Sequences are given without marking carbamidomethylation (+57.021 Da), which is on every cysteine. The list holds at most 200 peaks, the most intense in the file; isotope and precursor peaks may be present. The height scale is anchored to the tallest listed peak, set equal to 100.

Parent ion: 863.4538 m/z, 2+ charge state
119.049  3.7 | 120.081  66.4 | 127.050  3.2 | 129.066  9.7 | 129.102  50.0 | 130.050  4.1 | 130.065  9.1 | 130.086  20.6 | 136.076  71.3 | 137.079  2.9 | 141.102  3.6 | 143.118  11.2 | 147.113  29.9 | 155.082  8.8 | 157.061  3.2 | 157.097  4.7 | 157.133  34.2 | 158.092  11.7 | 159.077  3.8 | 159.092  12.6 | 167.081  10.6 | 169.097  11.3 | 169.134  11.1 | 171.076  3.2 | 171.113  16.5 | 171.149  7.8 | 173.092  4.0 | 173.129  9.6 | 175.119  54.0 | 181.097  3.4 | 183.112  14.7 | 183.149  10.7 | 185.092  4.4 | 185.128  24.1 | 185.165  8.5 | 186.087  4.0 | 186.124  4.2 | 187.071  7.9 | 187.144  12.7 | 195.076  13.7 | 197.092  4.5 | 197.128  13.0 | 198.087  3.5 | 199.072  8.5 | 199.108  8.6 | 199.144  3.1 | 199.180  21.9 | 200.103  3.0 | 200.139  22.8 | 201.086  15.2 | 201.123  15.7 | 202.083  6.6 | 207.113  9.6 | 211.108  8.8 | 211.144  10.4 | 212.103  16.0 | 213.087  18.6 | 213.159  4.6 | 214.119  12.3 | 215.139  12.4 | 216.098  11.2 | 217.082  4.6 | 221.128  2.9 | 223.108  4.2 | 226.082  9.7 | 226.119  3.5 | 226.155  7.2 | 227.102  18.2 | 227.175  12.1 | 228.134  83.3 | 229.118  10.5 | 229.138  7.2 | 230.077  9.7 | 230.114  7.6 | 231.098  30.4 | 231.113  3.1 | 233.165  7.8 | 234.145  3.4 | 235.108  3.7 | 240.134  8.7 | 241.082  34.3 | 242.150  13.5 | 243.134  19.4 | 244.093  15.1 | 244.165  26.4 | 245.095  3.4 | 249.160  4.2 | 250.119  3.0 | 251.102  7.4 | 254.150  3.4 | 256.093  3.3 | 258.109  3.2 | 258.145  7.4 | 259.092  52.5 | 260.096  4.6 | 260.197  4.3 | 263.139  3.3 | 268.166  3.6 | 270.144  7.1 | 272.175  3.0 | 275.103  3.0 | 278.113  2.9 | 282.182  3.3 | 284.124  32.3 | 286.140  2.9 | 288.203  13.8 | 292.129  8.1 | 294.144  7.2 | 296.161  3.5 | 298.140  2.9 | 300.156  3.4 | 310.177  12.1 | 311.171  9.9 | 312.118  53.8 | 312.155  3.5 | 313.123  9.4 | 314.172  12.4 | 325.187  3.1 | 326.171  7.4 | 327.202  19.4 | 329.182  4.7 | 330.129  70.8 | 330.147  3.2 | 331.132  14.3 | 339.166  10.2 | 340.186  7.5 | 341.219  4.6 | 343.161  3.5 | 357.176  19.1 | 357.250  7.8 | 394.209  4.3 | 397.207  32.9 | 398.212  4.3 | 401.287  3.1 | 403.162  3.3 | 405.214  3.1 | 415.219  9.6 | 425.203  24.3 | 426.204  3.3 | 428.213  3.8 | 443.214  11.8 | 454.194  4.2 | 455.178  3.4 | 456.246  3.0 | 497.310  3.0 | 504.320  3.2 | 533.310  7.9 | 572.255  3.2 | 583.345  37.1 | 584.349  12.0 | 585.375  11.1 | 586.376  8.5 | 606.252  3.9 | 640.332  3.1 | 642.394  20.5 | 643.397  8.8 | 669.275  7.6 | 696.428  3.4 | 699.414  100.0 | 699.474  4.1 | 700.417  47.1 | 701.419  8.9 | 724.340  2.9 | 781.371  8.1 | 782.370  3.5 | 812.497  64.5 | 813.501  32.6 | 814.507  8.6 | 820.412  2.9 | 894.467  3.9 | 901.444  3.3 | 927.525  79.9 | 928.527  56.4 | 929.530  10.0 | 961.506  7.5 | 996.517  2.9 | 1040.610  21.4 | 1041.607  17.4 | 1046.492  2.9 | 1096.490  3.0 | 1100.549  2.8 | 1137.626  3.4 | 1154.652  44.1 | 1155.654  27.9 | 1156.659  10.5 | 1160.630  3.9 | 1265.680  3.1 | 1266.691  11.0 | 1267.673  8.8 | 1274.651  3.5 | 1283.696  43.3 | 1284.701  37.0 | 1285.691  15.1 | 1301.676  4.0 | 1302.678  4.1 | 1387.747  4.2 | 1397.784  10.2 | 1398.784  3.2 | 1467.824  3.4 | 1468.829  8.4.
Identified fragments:
mz,ion
175.119,y1
288.203,y2
401.287,y3
585.375,y5
642.394,y6
699.414,y7
812.497,y8
927.525,y9
1040.610,y10
1154.652,y11
1283.696,y12
1467.824,y14
259.092,b2
330.129,b3
443.214,b4
572.255,b5
158.092,y1-NH3
1137.626,y11-NH3
1265.680,y12-H2O
241.082,b2-H2O
312.118,b3-H2O
425.203,b4-H2O
669.275,b6-NH3
781.371,b7-H2O
231.098,a2
415.219,a4
212.103,int(GGP)
228.134,int(IGG)
286.140,int(DIG)
296.161,int(EAI-H2O)
314.172,int(EAI)
325.187,int(IGGP)
339.166,int(IEN-H2O)
343.161,int(NID)
357.176,int(IEN)
428.213,int(AIEN)
456.246,int(NIDI)
229.138,int(IGG) 13C
260.096,b2 13C
313.123,b3-H2O 13C
331.132,b3 13C
426.204,b4-H2O 13C
586.376,y5 13C
643.397,y6 13C
700.417,y7 13C
701.419,y7 13C2
782.370,b7-H2O 13C
813.501,y8 13C
814.507,y8 13C2
928.527,y9 13C
929.530,y9 13C2
1041.607,y10 13C
1155.654,y11 13C
1156.659,y11 13C2
1284.701,y12 13C
Best match: EEAIENIDIGGPSLLR
Confidence in the match: 0.99
Modifications: none
Elemental formula: C74H124N20O27
Theoretical neutral mass: 1724.8945 Da
Mass error: -0.8 ppm
Matched intensity: 48%
Cleavages seen: 13 of 15
Stretches of unproven order: P12-S13

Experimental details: Proteins were digested with trypsin. MS/MS on Q Exactive, fragmentation by HCD.